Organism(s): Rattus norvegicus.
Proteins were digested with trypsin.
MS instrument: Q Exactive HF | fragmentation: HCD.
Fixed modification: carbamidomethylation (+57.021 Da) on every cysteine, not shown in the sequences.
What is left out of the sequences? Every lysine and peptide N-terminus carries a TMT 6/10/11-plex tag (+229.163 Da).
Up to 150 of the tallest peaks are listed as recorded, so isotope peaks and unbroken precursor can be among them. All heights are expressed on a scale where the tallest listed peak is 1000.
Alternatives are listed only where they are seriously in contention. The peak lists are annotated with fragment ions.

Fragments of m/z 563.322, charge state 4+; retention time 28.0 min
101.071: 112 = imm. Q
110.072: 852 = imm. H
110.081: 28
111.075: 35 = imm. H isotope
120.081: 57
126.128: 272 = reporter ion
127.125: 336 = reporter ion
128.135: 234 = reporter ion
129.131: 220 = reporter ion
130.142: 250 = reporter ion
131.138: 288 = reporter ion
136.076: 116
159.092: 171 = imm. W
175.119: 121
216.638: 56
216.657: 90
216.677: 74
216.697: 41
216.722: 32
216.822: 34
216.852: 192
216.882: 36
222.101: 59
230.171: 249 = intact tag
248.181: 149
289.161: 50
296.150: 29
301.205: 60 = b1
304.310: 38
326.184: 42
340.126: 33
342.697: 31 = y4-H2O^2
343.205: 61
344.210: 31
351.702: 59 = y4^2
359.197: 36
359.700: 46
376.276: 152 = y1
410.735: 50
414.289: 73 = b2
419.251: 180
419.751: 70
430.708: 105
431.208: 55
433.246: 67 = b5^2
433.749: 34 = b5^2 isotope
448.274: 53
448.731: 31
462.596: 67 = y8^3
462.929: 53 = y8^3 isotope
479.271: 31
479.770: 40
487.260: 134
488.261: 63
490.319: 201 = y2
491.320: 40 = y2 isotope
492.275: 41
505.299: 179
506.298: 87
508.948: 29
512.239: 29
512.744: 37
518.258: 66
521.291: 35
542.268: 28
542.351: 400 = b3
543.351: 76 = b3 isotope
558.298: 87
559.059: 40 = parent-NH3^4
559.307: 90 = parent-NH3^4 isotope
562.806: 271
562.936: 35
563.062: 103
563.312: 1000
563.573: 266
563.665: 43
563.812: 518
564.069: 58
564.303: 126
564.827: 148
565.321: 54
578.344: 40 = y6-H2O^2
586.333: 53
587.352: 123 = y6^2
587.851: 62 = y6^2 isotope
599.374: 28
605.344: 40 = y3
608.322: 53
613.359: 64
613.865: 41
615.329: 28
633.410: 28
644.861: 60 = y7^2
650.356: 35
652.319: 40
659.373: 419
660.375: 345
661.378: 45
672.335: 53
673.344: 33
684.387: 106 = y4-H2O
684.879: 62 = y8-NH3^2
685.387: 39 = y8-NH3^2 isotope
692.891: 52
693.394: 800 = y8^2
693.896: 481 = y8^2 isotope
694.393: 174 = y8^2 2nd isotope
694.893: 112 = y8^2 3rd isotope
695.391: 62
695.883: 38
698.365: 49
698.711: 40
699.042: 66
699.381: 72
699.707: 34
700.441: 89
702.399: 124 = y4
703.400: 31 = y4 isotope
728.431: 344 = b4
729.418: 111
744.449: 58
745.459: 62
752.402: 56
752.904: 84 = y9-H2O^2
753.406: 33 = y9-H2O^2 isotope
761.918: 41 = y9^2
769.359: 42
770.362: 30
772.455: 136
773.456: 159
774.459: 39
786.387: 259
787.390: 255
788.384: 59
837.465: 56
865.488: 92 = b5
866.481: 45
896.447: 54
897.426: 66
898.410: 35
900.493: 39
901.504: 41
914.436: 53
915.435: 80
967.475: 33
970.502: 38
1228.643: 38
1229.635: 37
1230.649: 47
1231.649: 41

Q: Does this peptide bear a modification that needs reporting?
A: None.

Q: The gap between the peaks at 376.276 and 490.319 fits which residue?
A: Peak-to-peak difference 114.043; matches asparagine (N), residue mass 114.043.

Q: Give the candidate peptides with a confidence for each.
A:
#1 ALQWHPDKNPDNK (prob. 0.99)
Likely co-fragmented peptide: AFGPGLQGGNAGSPAR (3+), giving y1 175.119, y3 343.205, b2 448.274, y5 487.260, b3 505.299, y6 558.298, b5 659.373, b6 772.455, y9 786.387, y10 914.436